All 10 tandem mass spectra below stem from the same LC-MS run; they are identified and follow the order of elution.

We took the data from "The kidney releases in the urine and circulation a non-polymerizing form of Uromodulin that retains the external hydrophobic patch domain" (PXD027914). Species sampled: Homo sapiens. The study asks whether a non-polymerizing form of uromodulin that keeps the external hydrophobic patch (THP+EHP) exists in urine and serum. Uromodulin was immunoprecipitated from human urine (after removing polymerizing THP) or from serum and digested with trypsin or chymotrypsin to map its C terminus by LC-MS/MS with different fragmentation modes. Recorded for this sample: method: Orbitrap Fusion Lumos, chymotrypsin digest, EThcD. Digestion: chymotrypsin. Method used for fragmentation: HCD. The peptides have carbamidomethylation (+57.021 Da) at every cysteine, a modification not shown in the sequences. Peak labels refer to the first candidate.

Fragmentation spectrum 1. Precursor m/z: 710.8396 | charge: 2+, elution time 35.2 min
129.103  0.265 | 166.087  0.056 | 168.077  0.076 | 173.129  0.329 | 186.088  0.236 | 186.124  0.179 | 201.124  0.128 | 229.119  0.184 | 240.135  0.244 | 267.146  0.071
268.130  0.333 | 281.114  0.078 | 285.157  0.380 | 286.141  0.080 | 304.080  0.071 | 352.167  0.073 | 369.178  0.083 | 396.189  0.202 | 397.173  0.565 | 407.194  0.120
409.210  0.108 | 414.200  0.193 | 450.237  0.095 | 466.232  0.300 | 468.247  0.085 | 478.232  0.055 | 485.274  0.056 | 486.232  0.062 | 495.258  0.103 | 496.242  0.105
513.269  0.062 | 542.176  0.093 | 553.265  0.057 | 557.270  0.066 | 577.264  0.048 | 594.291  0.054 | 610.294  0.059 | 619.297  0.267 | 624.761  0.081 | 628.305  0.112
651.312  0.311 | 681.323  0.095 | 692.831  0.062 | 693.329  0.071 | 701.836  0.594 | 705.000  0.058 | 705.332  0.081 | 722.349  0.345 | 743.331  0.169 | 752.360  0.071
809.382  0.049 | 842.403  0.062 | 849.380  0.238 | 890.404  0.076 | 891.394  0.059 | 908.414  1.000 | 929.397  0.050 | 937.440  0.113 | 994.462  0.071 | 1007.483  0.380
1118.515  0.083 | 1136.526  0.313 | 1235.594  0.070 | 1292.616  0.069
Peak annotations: 166.087 = y1, 281.114 = y2, 409.210 = y3, 466.232 = y4, 594.291 = y5, 651.312 = y6, 722.349 = y7, 908.414 = y9, 1007.483 = y10, 1136.526 = y11, 1235.594 = y12, 1292.616 = y13, 186.088 = b2, 285.157 = b3, 414.200 = b4, 513.269 = b5, 628.305 = b13 2+, 577.264 = y5-NH3, 890.404 = y9-H2O, 891.394 = y9-NH3, 1118.515 = y11-H2O, 168.077 = b2-H2O, 267.146 = b3-H2O, 268.130 = b3-NH3, 396.189 = b4-H2O, 397.173 = b4-NH3, 495.258 = b5-H2O, 496.242 = b5-NH3, 553.265 = b6-NH3, 681.323 = b7-H2O, 752.360 = b8-H2O, 809.382 = b9-H2O, 937.440 = b10-H2O, 994.462 = b11-H2O, 619.297 = b13-H2O 2+, 485.274 = a5, 701.836 = prec-H2O 2+, 186.124 = GK internal, 201.124 = VE-CO internal, 229.119 = VE internal, 286.141 = GVE internal
Best candidate: QGVEVGEAGQGKDF, very high

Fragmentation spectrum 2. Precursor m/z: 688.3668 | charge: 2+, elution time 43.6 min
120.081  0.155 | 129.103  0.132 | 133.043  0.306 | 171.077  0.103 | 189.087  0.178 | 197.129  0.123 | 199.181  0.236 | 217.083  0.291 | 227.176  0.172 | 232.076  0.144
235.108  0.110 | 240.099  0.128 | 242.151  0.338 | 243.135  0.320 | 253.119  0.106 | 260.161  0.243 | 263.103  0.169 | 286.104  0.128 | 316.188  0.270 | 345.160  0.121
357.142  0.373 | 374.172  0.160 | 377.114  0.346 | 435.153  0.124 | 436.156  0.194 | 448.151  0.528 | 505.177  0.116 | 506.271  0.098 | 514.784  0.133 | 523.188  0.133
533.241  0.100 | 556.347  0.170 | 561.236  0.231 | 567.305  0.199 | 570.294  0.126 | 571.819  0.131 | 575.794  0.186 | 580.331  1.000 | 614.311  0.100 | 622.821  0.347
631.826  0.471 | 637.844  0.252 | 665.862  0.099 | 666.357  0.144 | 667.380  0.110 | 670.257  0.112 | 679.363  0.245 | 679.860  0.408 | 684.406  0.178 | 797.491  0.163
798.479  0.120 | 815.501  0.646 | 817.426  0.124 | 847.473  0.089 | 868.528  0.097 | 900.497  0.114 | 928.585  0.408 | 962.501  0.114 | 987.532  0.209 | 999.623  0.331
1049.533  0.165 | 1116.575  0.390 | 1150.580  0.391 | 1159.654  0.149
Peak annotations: 260.161 = y2, 815.501 = y7, 928.585 = y8, 999.623 = y9, 1159.654 = y10, 580.331 = y10 2+, 637.844 = y11 2+, 217.083 = b2, 377.114 = b3, 448.151 = b4, 561.236 = b5, 817.426 = b7, 987.532 = b9, 1116.575 = b10, 622.821 = b11 2+, 242.151 = y2-H2O, 243.135 = y2-NH3, 797.491 = y7-H2O, 798.479 = y7-NH3, 571.819 = y10-NH3 2+, 614.311 = b11-NH3 2+, 189.087 = a2, 533.241 = a5, 679.363 = prec-H2O 2+, 679.860 = prec-NH3 2+, 232.076 = CA internal, 345.160 = CAI internal, 133.043 = imm C(cam)
Best candidate: TDCAIKKGLEQL, very high

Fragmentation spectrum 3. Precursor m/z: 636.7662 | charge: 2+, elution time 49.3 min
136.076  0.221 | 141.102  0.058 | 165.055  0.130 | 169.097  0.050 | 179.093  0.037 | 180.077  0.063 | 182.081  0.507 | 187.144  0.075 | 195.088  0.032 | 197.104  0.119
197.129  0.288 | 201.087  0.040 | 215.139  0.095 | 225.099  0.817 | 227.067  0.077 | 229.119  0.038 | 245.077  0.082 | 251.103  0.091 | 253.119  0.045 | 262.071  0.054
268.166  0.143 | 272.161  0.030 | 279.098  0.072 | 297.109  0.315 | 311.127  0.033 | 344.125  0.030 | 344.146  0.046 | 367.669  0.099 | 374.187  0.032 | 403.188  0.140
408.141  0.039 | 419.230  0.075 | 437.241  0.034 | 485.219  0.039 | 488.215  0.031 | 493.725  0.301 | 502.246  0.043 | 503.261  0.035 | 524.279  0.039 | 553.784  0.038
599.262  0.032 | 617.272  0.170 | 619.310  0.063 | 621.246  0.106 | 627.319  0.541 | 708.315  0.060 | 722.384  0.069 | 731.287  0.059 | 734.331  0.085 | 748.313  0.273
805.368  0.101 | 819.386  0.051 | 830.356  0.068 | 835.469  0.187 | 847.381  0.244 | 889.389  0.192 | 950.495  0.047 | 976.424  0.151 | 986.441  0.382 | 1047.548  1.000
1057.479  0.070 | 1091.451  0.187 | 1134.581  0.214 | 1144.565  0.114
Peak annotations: 182.081 = y1, 297.109 = y2, 374.187 = b3, 502.246 = b4, 617.272 = b5, 748.313 = b6, 847.381 = b7, 976.424 = b8, 1091.451 = b9, 279.098 = y2-H2O, 408.141 = y3-H2O, 485.219 = b4-NH3, 599.262 = b5-H2O, 731.287 = b6-NH3, 830.356 = b7-NH3, 819.386 = a7, 344.146 = VED internal, 136.076 = imm Y
Best candidate: KNMQDMVEDY, very high

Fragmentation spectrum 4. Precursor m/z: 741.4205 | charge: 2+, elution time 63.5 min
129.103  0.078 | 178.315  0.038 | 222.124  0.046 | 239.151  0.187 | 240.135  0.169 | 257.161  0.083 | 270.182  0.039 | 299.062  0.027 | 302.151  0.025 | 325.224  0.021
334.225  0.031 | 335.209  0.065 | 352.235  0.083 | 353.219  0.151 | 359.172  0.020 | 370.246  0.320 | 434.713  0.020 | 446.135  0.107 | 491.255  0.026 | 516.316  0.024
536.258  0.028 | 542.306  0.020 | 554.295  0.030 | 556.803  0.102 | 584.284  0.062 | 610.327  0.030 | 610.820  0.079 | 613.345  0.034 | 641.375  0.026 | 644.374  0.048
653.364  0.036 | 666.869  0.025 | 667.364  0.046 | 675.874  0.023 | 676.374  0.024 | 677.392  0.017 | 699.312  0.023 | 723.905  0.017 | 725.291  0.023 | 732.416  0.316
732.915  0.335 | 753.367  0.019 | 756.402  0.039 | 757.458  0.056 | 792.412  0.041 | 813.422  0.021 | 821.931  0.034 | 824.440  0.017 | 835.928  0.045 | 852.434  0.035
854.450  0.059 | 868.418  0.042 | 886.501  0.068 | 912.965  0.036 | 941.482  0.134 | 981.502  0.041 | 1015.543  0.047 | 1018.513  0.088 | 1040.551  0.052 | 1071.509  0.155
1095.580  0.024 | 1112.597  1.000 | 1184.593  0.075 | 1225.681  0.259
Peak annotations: 516.316 = y4, 644.374 = y5, 757.458 = y6, 886.501 = y7, 1015.543 = y8, 1112.597 = y9, 556.803 = y9 2+, 1225.681 = y10, 613.345 = y10 2+, 677.392 = y11 2+, 257.161 = b2, 370.246 = b3, 675.874 = b11 2+, 1095.580 = y9-NH3, 239.151 = b2-H2O, 240.135 = b2-NH3, 352.235 = b3-H2O, 353.219 = b3-NH3, 610.327 = b10-H2O 2+, 610.820 = b10-NH3 2+, 666.869 = b11-H2O 2+, 667.364 = b11-NH3 2+, 732.416 = prec-H2O 2+, 732.915 = prec-NH3 2+, 676.374 = b11 2+ isotope
Best candidate: QKLPEEIQRDIL, very high

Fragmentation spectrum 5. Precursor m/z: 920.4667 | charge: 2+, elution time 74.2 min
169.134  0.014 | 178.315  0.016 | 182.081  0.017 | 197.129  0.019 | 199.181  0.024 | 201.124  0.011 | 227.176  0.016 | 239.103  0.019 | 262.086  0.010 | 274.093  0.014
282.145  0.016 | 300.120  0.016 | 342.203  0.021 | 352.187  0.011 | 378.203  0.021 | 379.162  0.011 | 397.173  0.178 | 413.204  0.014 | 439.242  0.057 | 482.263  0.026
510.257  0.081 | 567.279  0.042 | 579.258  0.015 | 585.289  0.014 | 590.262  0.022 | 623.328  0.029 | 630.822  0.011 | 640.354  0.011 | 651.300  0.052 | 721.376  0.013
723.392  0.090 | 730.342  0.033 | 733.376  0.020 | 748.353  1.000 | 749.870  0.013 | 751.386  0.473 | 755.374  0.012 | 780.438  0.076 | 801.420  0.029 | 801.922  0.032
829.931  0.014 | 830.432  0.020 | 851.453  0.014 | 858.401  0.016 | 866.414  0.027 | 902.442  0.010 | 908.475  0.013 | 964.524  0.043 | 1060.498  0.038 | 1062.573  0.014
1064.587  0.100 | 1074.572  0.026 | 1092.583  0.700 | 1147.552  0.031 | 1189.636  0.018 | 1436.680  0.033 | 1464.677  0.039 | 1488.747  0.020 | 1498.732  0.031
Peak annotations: 182.081 = y1, 239.103 = y2, 352.187 = y3, 651.300 = y6, 748.353 = y7, 1060.498 = y10, 1498.732 = y14, 749.870 = y14 2+, 227.176 = b2, 342.203 = b3, 780.438 = b7, 964.524 = b9, 1092.583 = b10, 1189.636 = b11, 1488.747 = b14, 801.420 = b15 2+, 829.931 = b16 2+, 730.342 = y7-H2O, 858.401 = y8-H2O, 1074.572 = b10-H2O, 199.181 = a2, 1064.587 = a10, 282.145 = PPS internal, 300.120 = PSD internal, 397.173 = PPSD internal, 413.204 = PSDL internal, 439.242 = PRAN internal, 510.257 = PPSDL internal, 567.279 = PPSDLG internal, 623.328 = PRANPS internal, 801.922 = b15 2+ isotope, 830.432 = b16 2+ isotope
Best candidate: LLDPRANPSQPPSDLGY, very high

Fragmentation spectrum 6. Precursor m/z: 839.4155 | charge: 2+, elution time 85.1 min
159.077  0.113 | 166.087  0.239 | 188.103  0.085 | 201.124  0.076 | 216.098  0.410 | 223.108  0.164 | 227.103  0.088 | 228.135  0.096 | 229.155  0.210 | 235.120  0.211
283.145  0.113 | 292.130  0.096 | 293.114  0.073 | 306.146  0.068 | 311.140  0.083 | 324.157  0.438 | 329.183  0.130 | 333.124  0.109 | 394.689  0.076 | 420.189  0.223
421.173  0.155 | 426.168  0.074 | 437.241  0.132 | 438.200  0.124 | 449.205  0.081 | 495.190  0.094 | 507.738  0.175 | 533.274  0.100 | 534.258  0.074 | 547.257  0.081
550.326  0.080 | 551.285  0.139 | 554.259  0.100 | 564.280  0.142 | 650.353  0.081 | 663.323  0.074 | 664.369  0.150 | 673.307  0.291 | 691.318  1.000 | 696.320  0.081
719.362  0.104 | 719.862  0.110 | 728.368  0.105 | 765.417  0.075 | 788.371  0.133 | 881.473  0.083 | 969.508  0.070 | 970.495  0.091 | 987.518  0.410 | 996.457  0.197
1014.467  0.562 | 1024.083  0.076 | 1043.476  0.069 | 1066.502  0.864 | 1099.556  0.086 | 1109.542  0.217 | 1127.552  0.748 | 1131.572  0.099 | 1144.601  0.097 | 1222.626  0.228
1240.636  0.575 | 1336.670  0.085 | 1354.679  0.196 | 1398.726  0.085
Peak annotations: 166.087 = y1, 223.108 = y2, 324.157 = y3, 438.200 = y4, 551.285 = y5, 664.369 = y6, 987.518 = y9, 235.120 = b2, 691.318 = b6, 788.371 = b7, 394.689 = b7 2+, 1014.467 = b9, 507.738 = b9 2+, 1127.552 = b10, 564.280 = b10 2+, 1240.636 = b11, 1354.679 = b12, 728.368 = b13 2+, 306.146 = y3-H2O, 420.189 = y4-H2O, 421.173 = y4-NH3, 533.274 = y5-H2O, 534.258 = y5-NH3, 969.508 = y9-H2O, 970.495 = y9-NH3, 673.307 = b6-H2O, 996.457 = b9-H2O, 1109.542 = b10-H2O, 1222.626 = b11-H2O, 1336.670 = b12-H2O, 719.362 = b13-H2O 2+, 663.323 = a6, 1099.556 = a10, 159.077 = TG internal, 188.103 = NT-CO internal, 216.098 = NT internal, 227.103 = PE internal, 228.135 = LN internal, 329.183 = LNT internal, 437.241 = PPEI internal, 550.326 = PPEIL internal, 554.259 = PVDNQ internal, 719.862 = b13-H2O 2+ isotope
Best candidate: HPVDNQPPEILNTGF, very high

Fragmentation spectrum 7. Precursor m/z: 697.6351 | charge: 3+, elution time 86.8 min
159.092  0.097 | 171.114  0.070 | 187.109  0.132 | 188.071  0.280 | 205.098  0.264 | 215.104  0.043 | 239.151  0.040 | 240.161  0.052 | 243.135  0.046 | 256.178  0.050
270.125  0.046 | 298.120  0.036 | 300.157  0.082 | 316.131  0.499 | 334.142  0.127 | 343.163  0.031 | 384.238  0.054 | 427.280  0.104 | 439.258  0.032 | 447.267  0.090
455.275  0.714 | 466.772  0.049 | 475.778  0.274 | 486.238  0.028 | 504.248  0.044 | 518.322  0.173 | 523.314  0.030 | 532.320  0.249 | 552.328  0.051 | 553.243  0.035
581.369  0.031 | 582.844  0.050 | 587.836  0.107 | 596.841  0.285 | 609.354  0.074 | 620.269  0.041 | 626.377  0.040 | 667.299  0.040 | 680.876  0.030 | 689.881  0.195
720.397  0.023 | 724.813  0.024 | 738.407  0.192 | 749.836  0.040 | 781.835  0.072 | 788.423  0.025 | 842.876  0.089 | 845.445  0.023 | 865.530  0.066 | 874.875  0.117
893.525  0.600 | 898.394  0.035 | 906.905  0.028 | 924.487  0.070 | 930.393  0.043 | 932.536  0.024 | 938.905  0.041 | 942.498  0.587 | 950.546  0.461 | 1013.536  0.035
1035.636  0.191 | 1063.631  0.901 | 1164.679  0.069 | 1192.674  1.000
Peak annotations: 553.243 = y8 2+, 667.299 = y10 2+, 724.813 = y11 2+, 781.835 = y12 2+, 874.875 = y13 2+, 938.905 = y14 2+, 215.104 = b2, 343.163 = b3, 749.836 = y12-CH4SO 2+, 842.876 = y13-CH4SO 2+, 906.905 = y14-CH4SO 2+, 930.393 = y14-NH3 2+, 187.109 = a2, 159.092 = imm W
Best candidate: DVQWNDLDYM[Oxidation]DSRRDF, high

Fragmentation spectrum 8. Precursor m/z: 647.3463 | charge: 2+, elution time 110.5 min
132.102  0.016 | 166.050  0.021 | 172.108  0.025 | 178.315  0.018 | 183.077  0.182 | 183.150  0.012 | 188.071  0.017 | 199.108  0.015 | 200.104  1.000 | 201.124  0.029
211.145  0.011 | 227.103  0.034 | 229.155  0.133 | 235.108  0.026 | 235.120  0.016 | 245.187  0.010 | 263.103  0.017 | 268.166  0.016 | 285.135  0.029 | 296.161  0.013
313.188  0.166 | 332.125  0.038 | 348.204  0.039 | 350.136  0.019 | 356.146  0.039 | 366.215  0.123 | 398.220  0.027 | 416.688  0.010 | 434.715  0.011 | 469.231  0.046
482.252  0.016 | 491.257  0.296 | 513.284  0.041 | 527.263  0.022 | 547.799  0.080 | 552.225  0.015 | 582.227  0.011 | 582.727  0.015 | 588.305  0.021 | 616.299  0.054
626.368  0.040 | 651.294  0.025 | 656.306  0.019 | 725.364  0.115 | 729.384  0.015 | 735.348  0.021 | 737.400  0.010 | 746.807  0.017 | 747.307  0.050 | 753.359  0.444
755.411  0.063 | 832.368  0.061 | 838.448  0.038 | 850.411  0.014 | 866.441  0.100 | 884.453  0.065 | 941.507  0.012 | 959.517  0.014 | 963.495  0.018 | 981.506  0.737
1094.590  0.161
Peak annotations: 132.102 = y1, 229.155 = y2, 366.215 = y3, 513.284 = y4, 626.368 = y5, 755.411 = y6, 884.453 = y7, 981.506 = y8, 491.257 = y8 2+, 1094.590 = y9, 547.799 = y9 2+, 200.104 = b2, 313.188 = b3, 211.145 = y2-H2O, 348.204 = y3-H2O, 737.400 = y6-H2O, 866.441 = y7-H2O, 963.495 = y8-H2O, 482.252 = y8-H2O 2+, 183.077 = b2-NH3, 296.161 = b3-NH3, 651.294 = b6-NH3, 172.108 = a2, 199.108 = PE-CO internal, 227.103 = PE internal, 235.120 = HP internal, 285.135 = FH internal, 356.146 = PEE internal, 398.220 = LFH internal, 469.231 = LPEE internal, 527.263 = ELFH internal, 616.299 = PEELF internal, 753.359 = PEELFH internal
Best candidate: AQLPEELFHPL, very high

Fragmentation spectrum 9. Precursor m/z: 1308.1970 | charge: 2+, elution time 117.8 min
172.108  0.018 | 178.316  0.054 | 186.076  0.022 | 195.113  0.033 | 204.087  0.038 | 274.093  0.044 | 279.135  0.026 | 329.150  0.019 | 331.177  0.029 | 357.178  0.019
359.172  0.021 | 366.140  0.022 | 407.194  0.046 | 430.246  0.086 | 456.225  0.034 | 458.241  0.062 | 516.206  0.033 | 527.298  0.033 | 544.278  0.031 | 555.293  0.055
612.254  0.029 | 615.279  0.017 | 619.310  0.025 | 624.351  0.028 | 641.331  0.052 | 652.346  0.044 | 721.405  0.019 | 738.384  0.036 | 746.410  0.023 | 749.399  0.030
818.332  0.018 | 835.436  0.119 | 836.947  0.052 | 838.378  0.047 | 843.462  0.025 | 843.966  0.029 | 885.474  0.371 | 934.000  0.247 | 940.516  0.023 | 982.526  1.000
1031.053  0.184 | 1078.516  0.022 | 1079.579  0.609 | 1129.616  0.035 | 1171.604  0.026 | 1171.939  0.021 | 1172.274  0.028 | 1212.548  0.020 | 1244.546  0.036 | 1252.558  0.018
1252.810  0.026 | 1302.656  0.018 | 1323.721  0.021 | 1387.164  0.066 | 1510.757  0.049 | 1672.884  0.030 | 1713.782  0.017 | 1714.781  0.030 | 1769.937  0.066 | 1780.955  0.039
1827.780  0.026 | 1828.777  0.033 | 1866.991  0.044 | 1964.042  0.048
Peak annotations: 279.135 = y2, 544.278 = y5, 641.331 = y6, 738.384 = y7, 835.436 = y8, 1672.884 = y16, 836.947 = y16 2+, 1769.937 = y17, 885.474 = y17 2+, 1866.991 = y18, 934.000 = y18 2+, 1964.042 = y19, 982.526 = y19 2+, 1031.053 = y20 2+, 1079.579 = y21 2+, 359.172 = b4, 458.241 = b5, 555.293 = b6, 652.346 = b7, 749.399 = b8, 1780.955 = b18, 331.177 = a4, 430.246 = a5, 527.298 = a6, 624.351 = a7, 721.405 = a8, 195.113 = PP internal
Best candidate: GPGFVPPPPPPPYGPGRIPPPPPAPY, high

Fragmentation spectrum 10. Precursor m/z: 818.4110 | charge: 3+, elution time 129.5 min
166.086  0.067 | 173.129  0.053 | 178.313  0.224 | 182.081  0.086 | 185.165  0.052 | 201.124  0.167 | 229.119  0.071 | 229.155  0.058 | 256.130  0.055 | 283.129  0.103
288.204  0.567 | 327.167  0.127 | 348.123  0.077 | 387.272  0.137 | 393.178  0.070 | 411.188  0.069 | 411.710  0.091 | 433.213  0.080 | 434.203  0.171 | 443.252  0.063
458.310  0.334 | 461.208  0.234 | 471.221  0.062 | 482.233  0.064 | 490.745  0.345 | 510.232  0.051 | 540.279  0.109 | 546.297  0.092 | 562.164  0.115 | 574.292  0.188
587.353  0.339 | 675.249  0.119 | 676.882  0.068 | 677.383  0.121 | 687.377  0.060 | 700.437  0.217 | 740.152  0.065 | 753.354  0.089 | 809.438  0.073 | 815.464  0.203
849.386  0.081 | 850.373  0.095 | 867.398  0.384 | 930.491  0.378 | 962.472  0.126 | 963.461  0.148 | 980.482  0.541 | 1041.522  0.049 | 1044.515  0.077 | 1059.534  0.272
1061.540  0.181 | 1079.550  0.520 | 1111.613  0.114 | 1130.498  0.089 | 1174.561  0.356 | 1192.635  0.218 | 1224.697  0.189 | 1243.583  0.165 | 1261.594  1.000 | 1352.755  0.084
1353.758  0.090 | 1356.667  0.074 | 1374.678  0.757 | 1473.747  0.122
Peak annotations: 288.204 = y2, 387.272 = y3, 458.310 = y4, 587.353 = y5, 700.437 = y6, 815.464 = y7, 930.491 = y8, 1059.534 = y9, 1174.561 = y10, 1261.594 = y11, 1374.678 = y12, 1473.747 = y13, 256.130 = b3, 327.167 = b4, 471.221 = b6, 753.354 = b9, 867.398 = b10, 980.482 = b11, 1079.550 = b12, 1192.635 = b13, 1041.522 = y9-H2O, 1243.583 = y11-H2O, 1356.667 = y12-H2O, 510.232 = b7-H2O, 849.386 = b10-H2O, 850.373 = b10-NH3, 962.472 = b11-H2O, 963.461 = b11-NH3, 1061.540 = b12-H2O, 173.129 = IS-CO internal, 201.124 = IS internal, 229.119 = DL internal
Best candidate: TGPAGSGPQNLVISDEDDLEAVRL, very high